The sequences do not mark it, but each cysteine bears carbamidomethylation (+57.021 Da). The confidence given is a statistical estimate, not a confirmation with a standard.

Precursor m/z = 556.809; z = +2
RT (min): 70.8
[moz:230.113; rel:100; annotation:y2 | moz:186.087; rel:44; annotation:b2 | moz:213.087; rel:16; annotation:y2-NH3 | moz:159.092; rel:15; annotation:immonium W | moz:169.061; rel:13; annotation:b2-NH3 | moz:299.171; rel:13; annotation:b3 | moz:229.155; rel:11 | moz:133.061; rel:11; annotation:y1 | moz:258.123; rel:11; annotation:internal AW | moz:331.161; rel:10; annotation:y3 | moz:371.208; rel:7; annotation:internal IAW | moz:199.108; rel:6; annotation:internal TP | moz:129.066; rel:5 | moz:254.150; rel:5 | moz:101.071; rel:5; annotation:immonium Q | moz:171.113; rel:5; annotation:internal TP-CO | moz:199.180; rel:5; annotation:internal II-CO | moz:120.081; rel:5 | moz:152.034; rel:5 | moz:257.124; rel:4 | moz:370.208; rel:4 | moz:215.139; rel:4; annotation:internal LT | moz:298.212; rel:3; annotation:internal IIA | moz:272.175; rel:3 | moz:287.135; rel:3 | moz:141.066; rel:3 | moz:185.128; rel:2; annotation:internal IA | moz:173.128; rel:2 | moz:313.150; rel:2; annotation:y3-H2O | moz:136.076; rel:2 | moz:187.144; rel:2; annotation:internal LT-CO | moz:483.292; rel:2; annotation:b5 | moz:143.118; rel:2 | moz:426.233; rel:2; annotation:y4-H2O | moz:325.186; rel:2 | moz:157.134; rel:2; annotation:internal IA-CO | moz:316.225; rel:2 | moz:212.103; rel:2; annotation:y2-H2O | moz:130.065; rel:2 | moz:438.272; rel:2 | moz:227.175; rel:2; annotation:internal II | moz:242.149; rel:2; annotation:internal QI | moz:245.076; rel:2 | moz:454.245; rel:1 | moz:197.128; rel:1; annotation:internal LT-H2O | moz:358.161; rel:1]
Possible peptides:
- GQIIAWLTPN: 0.99
Chemical formula: C52H81N13O14 | Share of listed intensity explained: 81% | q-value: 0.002 | Order taken from the database: G1-Q2, I4-A5, W6-L7

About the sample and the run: Sampled organism(s): Synechococcus elongatus PCC 7942 = FACHB-805. Experimental condition: strain: PCC 7942; material: isolated thylakoid membranes; genotype: wild type; medium: BG11; treatment: growth light (40 µmol photons m-2 s-1); time: 14 days. The protease used was trypsin. Instrument = Q Exactive.